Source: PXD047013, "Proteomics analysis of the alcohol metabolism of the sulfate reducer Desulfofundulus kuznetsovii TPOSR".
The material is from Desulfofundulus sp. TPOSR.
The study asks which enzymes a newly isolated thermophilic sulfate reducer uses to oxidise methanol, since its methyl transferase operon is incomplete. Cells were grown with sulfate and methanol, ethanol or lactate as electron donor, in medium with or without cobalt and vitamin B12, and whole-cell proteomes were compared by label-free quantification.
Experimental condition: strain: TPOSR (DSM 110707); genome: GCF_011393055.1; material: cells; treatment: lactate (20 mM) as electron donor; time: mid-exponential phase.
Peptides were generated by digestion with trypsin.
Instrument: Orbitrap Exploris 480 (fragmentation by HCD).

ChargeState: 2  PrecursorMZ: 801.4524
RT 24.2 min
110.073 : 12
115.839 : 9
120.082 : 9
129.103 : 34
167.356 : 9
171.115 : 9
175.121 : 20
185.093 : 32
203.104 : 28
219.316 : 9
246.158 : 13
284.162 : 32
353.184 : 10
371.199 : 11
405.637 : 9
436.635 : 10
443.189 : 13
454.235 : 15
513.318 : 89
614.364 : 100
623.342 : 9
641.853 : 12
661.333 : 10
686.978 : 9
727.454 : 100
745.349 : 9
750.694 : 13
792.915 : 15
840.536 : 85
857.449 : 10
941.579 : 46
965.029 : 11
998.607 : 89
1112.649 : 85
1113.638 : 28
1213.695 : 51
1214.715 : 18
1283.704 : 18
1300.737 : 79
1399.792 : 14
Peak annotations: 175.121 [y1+ +R], 246.158 [y2+ +A], 513.318 [y5+ +PAV], 614.364 [y6+ +T], 727.454 [y7+ +I], 840.536 [y8+ +L], 941.579 [y9+ +T], 998.607 [y10+ +G], 1112.649 [y11+ +N], 1213.695 [y12+ +T], 1300.737 [y13+ +S], 1399.792 [y14+ +V], 203.104 [b2+ +TT], 1283.704 [y13-NH3+], 641.853 [y13-H2O++], 185.093 [b2-H2O+], 284.162 [b3-H2O+], 371.199 [b4-H2O+], 745.349 [b8-NH3+], 857.449 [b9-H2O+], 171.115 [AV internal]
Suggested sequence: TTVSTNGTLITPAVAR
Confidence in the match: 0.99
Modifications: none; Calculated mass: 1600.8784 Da; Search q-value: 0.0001; Measured neutral mass: 1600.890 Da